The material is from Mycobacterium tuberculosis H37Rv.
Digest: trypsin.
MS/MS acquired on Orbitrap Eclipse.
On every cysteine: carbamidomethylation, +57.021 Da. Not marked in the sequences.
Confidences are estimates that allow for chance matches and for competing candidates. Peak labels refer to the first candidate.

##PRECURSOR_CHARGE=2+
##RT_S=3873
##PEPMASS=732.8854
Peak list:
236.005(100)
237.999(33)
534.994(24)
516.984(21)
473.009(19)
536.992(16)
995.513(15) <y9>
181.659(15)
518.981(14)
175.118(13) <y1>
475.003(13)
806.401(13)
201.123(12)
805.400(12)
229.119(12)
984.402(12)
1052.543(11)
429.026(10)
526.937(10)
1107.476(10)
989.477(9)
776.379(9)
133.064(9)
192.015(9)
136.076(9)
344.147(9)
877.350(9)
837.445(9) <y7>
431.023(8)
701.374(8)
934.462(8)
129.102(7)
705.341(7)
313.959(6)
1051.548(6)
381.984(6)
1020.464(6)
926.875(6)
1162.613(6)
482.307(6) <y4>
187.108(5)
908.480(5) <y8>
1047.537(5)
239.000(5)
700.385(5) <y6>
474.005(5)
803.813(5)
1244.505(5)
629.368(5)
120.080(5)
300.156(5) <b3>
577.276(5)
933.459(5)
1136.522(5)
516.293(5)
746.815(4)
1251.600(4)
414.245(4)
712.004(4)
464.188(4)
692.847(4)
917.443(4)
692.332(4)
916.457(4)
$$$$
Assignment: LADAVSAHMSPPLR
How sure: high, 90%
Also possible: none
Mods: none
Molecular formula: C63H105N19O19S
Error: +0.5 ppm
Matched intensity: 9%
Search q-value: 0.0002
Precursor neutral mass: 1463.756 Da